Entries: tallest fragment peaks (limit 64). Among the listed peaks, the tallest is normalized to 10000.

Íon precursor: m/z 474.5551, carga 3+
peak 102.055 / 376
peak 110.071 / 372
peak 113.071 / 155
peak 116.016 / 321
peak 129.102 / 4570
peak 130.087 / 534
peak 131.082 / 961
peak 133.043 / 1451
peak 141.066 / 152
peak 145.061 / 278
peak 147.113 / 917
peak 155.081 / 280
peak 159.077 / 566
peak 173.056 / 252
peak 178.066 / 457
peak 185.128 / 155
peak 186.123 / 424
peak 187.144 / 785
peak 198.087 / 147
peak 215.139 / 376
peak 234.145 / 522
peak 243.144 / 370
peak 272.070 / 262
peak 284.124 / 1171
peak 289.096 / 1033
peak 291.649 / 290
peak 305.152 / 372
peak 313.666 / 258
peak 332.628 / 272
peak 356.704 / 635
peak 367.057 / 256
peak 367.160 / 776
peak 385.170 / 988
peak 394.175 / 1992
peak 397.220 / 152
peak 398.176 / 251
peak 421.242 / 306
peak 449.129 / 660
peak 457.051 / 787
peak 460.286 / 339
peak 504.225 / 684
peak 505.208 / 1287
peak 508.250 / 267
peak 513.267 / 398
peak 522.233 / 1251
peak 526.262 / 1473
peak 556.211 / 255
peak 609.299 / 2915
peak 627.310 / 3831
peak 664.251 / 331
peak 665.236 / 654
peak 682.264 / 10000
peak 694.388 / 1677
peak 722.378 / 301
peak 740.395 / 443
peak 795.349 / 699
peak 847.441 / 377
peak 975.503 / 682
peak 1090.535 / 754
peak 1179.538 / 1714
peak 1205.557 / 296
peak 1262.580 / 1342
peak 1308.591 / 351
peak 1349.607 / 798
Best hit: GGKPGETIC(+57.02)QC(+57.02)SK
Probability correct: 0.99
Not ruled out: none close
Mods: carbamidomethylation on C9 and carbamidomethylation on C11; Precursor mass error: -0.3 ppm; Bond coverage: 9 of 12; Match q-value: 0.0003; Precursor neutral mass: 1420.643 Da; Order not fixed by the main ion series: G1-K3, P4-G5
Matched peaks:
ion	m/z
immonium E	102.055
b3-18^2+	113.071
y1-18	129.102
y1-17	130.087
immonium C(cam)	133.043
y1	147.113
internal PG	155.081
internal GK	186.123
internal TI-28	187.144
internal TI	215.139
y2	234.145
b3	243.144
internal PGE	284.124
internal C(+57.02)Q	289.096
b7-18^2+	305.152
y5-18^2+	332.628
internal PGET	385.170
y3	394.175
b5	397.220
y6^2+	398.176
internal C(+57.02)QC(+57.02)	449.129
y4-18	504.225
y4-17	505.208
b6-18	508.250
y4	522.233
b6	526.262
b7-18	609.299
b7	627.310
y5-18	664.251
y5-17	665.236
y5	682.264
b8-18	722.378
b8	740.395
y6	795.349

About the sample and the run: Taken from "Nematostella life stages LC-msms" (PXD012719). Material from Nematostella vectensis was analysed. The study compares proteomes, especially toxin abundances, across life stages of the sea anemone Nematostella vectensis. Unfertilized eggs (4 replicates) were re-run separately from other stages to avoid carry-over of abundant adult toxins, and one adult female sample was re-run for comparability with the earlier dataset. Proteolytic enzyme: trypsin. The spectra were recorded on Q Exactive. Processing: isotope clusters collapsed and converted to charge 1; other peaks left as measured.